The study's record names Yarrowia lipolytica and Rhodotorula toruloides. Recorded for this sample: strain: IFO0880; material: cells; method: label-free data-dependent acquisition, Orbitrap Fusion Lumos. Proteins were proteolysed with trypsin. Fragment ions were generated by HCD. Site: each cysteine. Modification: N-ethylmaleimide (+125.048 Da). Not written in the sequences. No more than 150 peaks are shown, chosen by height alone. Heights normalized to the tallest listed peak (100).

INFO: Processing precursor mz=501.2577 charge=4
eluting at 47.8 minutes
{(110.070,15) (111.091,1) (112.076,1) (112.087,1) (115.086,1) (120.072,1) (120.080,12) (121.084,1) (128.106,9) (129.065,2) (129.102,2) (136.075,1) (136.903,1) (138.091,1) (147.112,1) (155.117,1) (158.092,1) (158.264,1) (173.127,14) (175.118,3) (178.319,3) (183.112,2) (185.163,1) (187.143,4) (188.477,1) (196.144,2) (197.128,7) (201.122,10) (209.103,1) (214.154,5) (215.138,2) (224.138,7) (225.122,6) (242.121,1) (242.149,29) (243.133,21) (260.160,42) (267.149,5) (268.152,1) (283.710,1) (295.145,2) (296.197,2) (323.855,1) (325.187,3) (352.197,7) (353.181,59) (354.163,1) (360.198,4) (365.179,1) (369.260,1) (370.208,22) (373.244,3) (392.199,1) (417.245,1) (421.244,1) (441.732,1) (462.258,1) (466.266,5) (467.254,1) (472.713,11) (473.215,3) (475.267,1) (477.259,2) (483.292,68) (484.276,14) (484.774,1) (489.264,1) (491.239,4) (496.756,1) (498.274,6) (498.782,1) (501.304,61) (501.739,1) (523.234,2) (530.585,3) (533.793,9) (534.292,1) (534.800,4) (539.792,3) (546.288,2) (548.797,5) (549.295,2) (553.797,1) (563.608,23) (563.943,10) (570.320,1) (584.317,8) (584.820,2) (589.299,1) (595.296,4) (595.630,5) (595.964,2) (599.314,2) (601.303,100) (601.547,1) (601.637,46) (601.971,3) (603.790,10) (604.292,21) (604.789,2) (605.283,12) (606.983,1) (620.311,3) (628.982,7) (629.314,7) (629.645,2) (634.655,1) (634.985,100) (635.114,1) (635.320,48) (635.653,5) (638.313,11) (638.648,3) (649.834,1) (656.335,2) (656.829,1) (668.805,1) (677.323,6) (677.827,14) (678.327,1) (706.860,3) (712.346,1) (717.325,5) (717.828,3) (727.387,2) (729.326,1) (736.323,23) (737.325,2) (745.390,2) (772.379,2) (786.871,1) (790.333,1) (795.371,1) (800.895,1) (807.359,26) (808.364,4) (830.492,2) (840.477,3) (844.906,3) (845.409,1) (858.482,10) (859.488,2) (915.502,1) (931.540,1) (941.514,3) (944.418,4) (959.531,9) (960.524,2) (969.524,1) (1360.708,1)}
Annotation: 110.070 (imm. H); 112.087 (imm. R-NH3); 120.080 (imm. F); 121.084 (imm. F M+1); 158.092 (y1-NH3); 173.127 (a2); 175.118 (y1); 183.112 (b2-H2O); 187.143 (internal TL-CO); 197.128 (internal TL-H2O); 201.122 (b2); 209.103 (internal HA); 215.138 (internal TL); 296.197 (b3-H2O); 360.198 (y3); 369.260 (internal LVR); 472.713 (y8²⁺); 473.215 (internal FSTH); 491.239 (y4); 496.756 (precursor-H2O⁴⁺); 523.234 (y9²⁺); 530.585 (y14³⁺); 563.608 (y15³⁺); 563.943 (y15³⁺ M+1); 601.303 (y16³⁺); 601.637 (y16³⁺ M+1); 601.971 (y16³⁺ M+2); 605.283 (y5); 634.985 (y17³⁺); 635.320 (y17³⁺ M+1); 635.653 (y17³⁺ M+2); 717.325 (y13²⁺); 717.828 (y13²⁺ M+1); 736.323 (y6); 737.325 (y6 M+1); 790.333 (y7-NH3); 795.371 (y14²⁺); 807.359 (y7); 808.364 (y7 M+1); 844.906 (y15²⁺); 845.409 (y15²⁺ M+1); 944.418 (y8)
Rank 1: VTLVRPGFSTHAMNMGQR - almost certain
Elemental formula: C85H140N28O24S2
Precursor error: -1.0 ppm
Share of listed intensity explained: 46%
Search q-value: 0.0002
Neutral mass: 2001.002 Da
Stretches of unproven order: P6-S9, G16-Q17